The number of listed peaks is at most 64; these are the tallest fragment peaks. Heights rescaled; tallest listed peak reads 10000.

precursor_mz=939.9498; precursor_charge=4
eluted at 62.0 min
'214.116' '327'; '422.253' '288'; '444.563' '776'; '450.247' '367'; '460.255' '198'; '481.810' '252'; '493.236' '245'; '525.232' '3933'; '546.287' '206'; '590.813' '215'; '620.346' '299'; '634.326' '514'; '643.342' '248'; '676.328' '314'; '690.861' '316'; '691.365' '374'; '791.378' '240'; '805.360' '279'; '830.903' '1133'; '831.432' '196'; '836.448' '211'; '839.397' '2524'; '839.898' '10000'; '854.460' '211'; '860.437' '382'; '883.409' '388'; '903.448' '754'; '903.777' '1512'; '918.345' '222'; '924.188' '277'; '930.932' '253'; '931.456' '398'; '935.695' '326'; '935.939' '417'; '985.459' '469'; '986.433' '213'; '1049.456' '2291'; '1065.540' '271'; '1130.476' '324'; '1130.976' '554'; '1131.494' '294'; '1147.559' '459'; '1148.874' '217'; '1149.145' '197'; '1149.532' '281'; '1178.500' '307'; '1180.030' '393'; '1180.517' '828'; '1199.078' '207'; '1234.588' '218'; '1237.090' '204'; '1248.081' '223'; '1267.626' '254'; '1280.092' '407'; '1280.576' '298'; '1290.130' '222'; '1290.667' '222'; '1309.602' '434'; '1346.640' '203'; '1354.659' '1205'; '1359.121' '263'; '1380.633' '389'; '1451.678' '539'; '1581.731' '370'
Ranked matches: {"VNVHGIFSVSSASLVEVHKSEENEEPM(ox)ETDQNAK": "fairly confident"}
Intensity explained: 46%
Protein: Heat shock 70 kDa protein 4 (HSPA4, P34932)
Measured neutral mass: 3755.770 Da
Residues the ladder does not order: V1-N2, G5-I6, F7-S8, V9-S10, S11-A12, E16-E24, P26-M27, T29-D30, Q31-K34
Peak assignments: {"b2": 214.116, "a4": 422.253, "b4": 450.247, "y4": 460.255, "y9-CH4SO(2+)": 493.236, "y9(2+)": 525.232, "b12-H2O(2+)": 590.813, "b6": 620.346, "b13-H2O(2+)": 634.326, "b13(2+)": 643.342, "y6": 676.328, "b14-H2O(2+)": 690.861, "b14-NH3(2+)": 691.365, "y7": 805.360, "b8-H2O": 836.448, "b8": 854.460, "b24(3+)": 860.437, "b25(3+)": 903.448, "b25(3+) M+1": 903.777, "precursor-NH3(4+)": 935.695, "precursor-NH3(4+) M+1": 935.939, "y9-CH4SO": 985.459, "y9": 1049.456, "y19(2+)": 1130.476, "y19(2+) M+1": 1130.976, "y31(3+)": 1148.874, "y10": 1178.500, "y20(2+)": 1180.030, "y22-CH4SO(2+)": 1248.081, "b13-H2O": 1267.626, "y22(2+)": 1280.092, "b24(2+)": 1290.130, "b25(2+)": 1354.659, "y24(2+)": 1359.121}

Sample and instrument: The sample was taken from Homo sapiens. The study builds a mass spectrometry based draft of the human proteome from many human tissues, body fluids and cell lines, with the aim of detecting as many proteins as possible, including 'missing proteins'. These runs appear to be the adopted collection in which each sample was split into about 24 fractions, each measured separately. The proteins were cleaved with trypsin. Precursors were fragmented using HCD.